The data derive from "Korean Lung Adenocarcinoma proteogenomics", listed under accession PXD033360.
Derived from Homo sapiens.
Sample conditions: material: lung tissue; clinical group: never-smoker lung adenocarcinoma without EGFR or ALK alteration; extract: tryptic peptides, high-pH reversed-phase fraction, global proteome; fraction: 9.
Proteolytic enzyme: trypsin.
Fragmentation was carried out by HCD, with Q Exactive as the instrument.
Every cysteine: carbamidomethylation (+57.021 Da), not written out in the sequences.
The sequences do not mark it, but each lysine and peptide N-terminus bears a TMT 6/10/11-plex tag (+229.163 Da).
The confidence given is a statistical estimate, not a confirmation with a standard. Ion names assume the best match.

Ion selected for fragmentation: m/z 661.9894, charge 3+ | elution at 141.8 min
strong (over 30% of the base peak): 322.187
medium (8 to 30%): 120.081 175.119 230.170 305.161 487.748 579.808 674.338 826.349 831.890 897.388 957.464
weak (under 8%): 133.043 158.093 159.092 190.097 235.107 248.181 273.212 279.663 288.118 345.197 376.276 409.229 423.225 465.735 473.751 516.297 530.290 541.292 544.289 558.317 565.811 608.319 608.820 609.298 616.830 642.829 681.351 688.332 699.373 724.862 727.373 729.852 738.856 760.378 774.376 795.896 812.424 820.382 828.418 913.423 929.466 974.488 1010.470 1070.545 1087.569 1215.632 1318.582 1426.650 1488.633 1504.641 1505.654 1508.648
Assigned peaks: {"imm(F)": 120.081, "imm(C(cam))": 133.043, "y1-NH3": 158.093, "imm(W)": 159.092, "y1": 175.119, "tag ion": 230.170, "b3²⁺": 279.663, "TAD internal": 288.118, "y2-NH3": 305.161, "y2": 322.187, "b1": 345.197, "b5²⁺": 423.225, "b6²⁺": 487.748, "b3-NH3": 541.292, "b7²⁺": 544.289, "b3": 558.317, "b8²⁺": 579.808, "b9²⁺": 608.319, "b9²⁺ isotope": 608.820, "y5": 609.298, "b10²⁺": 688.332, "b4-NH3": 727.373, "b11-H2O²⁺": 729.852, "b11²⁺": 738.856, "b12²⁺": 774.376, "y14²⁺": 820.382, "y7": 826.349, "b5-NH3": 828.418, "b13²⁺": 831.890, "y8": 897.388, "b6-NH3": 957.464, "b6": 974.488, "y9": 1010.470, "b7-NH3": 1070.545, "b7": 1087.569, "b9": 1215.632, "y12": 1426.650}
Potential peptides:
1) DGRWTELAGCTADFR: 0.99
Mods: only the fixed ones
Formula: C82[13C]4H131N24[15N]O27S
Calculated mass: 1982.9471 Da
Precursor mass error: -0.4 ppm
Explained intensity: 79%
Protein: Vesicular integral-membrane protein VIP36 (LMAN2, Q12907)
Residues the ladder does not order: G2-R3, W4-T5